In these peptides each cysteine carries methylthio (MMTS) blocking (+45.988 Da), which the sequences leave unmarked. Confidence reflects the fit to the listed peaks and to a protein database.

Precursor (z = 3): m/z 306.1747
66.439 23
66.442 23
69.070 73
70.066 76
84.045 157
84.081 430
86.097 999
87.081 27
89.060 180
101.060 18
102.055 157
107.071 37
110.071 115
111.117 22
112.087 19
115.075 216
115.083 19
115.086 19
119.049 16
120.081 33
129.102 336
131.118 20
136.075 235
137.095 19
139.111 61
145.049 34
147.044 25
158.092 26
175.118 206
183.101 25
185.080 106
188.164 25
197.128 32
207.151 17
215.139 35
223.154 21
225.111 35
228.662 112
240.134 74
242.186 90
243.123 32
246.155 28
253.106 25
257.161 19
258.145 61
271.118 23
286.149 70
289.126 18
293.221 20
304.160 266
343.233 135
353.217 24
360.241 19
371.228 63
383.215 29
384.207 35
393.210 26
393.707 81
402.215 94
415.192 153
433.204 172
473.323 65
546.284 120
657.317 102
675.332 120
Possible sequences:
  LKEIEER | 0.99
PTMs: none
Explained intensity: 59%
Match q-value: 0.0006
Source protein: Heat shock protein 104 (HSP104, P31539)
Location: 788-794
Taxon: Saccharomyces cerevisiae
Neutral mass: 915.502 Da
Peak annotations:
| m/z | ion |
|---|---|
| 84.045 | Imm-E-H2O |
| 84.081 | Imm-K-NH3 |
| 86.097 | Imm-L/I |
| 102.055 | Imm-E |
| 112.087 | Imm-R-NH3 |
| 158.092 | y1-NH3 |
| 175.118 | y1 |
| 240.134 | int(KE-H2O) |
| 242.186 | b2 |
| 258.145 | int(KE) |
| 286.149 | y2-H2O |
| 304.160 | y2 |
| 343.233 | a3 |
| 353.217 | b3-H2O |
| 371.228 | b3 |
| 393.210 | y6-H2O^2 |
| 402.215 | y6^2 |
| 415.192 | y3-H2O |
| 433.204 | y3 |
| 546.284 | y4 |
| 657.317 | y5-H2O |
| 675.332 | y5 |

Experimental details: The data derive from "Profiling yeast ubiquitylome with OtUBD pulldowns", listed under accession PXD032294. The biological source of the sample is Saccharomyces cerevisiae. Recorded for this sample: material: whole cell lysate, affinity pulldown eluate; medium: YPD; time: mid-exponential phase. Proteins were proteolysed with trypsin. Data acquired on Q Exactive.